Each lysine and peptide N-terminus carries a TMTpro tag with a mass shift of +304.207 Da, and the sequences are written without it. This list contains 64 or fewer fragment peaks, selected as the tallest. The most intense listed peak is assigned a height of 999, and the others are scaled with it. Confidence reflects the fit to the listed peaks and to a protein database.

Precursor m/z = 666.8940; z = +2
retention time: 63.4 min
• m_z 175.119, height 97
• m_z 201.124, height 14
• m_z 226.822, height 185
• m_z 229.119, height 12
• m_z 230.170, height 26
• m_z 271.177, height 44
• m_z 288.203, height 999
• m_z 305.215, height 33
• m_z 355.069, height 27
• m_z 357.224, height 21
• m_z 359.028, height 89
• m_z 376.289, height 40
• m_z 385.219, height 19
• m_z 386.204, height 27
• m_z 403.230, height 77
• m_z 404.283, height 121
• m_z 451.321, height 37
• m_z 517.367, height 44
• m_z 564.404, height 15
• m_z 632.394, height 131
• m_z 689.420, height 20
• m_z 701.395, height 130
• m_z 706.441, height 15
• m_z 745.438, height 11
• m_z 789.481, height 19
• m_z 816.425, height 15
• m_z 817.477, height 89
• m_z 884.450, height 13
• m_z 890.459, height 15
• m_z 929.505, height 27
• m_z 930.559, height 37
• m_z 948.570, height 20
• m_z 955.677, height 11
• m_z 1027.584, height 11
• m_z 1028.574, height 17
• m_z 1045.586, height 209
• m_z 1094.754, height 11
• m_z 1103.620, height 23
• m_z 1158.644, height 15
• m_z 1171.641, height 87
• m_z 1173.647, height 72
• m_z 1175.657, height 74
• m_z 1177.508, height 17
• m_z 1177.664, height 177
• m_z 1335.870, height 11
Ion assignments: 175.119 y1; 201.124 internal-ID-CO; 229.119 internal-ID; 271.177 y2-NH3; 288.203 y2; 305.215 tag ion; 376.289 a1; 385.219 y3-H2O; 386.204 y3-NH3; 403.230 y3; 404.283 b1; 517.367 b2; 632.394 b3; 689.420 b4; 701.395 y6; 789.481 a5; 816.425 y7; 817.477 b5; 929.505 y8; 930.559 b6; 1027.584 b7-H2O; 1045.586 b7
Best hit: VIDGQIN(deam)LR
Match probability: 99%
Chemical formula: C52[13C]7H102N14[15N]2O18; Theoretical neutral mass: 1331.7734 Da; Matched intensity: 69%; Cleavages seen: 8 of 8; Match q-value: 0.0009; Observed mass: 1331.773 Da; Order not shown by the fragments: none

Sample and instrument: Enzymatic digestion was performed using trypsin. Note that the instrument was Orbitrap Fusion Lumos.